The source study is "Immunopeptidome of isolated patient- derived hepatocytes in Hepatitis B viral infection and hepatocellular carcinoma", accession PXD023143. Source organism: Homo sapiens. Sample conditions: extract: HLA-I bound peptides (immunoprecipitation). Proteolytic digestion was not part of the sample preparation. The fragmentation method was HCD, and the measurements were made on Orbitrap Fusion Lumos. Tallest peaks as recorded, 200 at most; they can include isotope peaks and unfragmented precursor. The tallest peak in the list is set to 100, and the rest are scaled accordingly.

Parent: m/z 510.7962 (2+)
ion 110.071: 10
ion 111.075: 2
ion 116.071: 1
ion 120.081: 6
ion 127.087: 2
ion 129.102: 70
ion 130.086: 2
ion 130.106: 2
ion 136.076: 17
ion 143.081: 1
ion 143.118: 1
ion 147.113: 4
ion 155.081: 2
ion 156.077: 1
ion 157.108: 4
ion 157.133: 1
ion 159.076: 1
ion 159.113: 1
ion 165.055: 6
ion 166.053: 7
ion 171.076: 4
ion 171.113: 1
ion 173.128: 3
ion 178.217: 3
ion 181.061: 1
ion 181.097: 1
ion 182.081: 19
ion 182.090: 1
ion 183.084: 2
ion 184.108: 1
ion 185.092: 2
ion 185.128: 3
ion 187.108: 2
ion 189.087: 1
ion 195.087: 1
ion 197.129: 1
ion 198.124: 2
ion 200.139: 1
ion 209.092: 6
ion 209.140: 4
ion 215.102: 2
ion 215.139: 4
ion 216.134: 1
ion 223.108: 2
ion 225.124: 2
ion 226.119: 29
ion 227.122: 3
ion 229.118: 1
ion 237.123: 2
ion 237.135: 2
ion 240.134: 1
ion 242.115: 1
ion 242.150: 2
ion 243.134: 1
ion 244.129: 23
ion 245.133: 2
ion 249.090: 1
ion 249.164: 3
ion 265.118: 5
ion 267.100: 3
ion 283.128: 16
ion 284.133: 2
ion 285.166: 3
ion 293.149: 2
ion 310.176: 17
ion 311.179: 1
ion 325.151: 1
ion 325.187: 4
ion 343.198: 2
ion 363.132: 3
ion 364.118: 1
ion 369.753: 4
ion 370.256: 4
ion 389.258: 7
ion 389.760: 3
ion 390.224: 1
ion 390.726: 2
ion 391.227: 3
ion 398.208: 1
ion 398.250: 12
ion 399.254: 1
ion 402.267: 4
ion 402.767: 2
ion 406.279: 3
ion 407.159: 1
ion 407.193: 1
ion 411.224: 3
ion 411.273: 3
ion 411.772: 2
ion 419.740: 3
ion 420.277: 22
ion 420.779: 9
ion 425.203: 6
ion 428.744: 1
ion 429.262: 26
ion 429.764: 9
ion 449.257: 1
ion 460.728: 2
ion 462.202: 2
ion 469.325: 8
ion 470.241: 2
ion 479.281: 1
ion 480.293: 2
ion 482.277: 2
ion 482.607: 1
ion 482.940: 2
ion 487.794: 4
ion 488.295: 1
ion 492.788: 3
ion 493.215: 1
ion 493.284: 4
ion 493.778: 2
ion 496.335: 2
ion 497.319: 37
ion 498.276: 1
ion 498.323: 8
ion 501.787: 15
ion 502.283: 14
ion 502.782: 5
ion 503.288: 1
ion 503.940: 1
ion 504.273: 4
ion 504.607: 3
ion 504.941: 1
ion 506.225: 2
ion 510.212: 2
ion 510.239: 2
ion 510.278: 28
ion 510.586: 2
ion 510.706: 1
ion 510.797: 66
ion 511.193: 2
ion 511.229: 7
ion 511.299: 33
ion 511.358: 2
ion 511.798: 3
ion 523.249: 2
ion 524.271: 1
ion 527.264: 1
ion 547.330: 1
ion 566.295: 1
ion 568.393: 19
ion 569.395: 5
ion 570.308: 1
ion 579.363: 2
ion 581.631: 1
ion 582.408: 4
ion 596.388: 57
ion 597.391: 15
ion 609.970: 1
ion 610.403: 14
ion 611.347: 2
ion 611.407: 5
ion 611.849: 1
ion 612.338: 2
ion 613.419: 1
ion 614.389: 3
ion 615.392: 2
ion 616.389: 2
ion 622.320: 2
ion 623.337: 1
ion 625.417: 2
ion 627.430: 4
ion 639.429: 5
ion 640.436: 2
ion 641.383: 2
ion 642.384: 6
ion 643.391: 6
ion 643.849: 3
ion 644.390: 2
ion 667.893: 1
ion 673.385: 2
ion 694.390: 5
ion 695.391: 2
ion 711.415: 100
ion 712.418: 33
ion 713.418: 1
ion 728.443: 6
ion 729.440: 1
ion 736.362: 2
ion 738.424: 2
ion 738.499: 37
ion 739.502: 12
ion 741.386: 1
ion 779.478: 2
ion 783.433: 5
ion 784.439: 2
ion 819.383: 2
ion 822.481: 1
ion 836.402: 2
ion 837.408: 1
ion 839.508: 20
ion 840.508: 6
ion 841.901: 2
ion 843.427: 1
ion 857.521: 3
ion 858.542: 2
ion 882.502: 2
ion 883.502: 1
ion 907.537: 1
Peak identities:
  182.081 y1 +Y
  310.176 y2 +K
  425.203 y3 +D
  524.271 y4 +V
  623.337 y5 +V
  285.166 b2 +RQ
  398.250 b3 +I
  497.319 b4 +V
  249.164 b4++
  596.388 b5 +V
  711.415 b6 +D
  839.508 b7 +K
  293.149 y2-NH3
  407.193 y3-H2O
  480.293 b4-NH3
  579.363 b5-NH3
  694.390 b6-NH3
  822.481 b7-NH3
  370.256 a3
  469.325 a4
  568.393 a5
  501.787 p-H2O++
  510.797 p++
  343.198 int(VDK)
  136.076 Imm-Y
  183.084 y1 iso1
  311.179 y2 iso1
  399.254 b3 iso1
  498.323 b4 iso1
  511.299 p++ iso1
  511.798 p++ iso2
  569.395 a5 iso1
  597.391 b5 iso1
  695.391 b6-NH3 iso1
  712.418 b6 iso1
  713.418 b6 iso2
  840.508 b7 iso1
Ranking:
  RQIVVDKY - firm, 99%
Modifications: none
Formula: C46H77N13O13
Monoisotopic mass: 1019.5764 Da
Precursor error: +1.4 ppm
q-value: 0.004
Protein's organism: Homo sapiens
Measured neutral mass: 1019.578 Da
Residues the ladder does not order: R1-Q2